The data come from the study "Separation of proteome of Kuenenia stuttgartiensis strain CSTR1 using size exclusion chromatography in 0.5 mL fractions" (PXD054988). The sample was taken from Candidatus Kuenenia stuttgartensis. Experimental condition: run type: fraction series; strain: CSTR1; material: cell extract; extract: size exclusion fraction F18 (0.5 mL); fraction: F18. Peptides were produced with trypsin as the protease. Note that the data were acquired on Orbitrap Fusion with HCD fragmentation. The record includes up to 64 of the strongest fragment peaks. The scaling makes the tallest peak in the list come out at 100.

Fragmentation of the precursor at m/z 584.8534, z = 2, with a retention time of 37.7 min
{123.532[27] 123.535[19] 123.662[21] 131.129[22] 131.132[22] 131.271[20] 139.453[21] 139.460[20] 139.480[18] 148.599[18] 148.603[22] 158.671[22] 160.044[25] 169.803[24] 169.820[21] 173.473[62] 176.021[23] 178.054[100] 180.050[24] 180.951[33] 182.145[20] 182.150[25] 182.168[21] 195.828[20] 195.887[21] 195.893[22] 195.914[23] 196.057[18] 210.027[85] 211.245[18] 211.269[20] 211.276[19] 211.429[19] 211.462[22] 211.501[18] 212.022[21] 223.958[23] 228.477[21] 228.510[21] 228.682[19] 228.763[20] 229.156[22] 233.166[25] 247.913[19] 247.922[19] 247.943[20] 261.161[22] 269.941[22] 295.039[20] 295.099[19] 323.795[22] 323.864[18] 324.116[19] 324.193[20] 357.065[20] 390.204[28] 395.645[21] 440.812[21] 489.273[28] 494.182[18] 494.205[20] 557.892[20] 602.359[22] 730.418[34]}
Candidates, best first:
1. FLEVIQPLLP: 90%
Calculated monoisotopic mass: 1167.6903 Da
Precursor mass error: +1.6 ppm
Intensity explained: 12%
From protein: DUF1611 domain-containing protein (KsCSTR_41130, Q1Q7G7)
Position in protein: 339-348
Taxon: Kuenenia stuttgartiensis
Identified fragments:
| m/z | ion |
|---|---|
| 229.156 | y2 |
| 261.161 | b2 |
| 390.204 | b3 |
| 489.273 | b4 |
| 602.359 | b5 |
| 730.418 | b6 |
| 233.166 | a2 |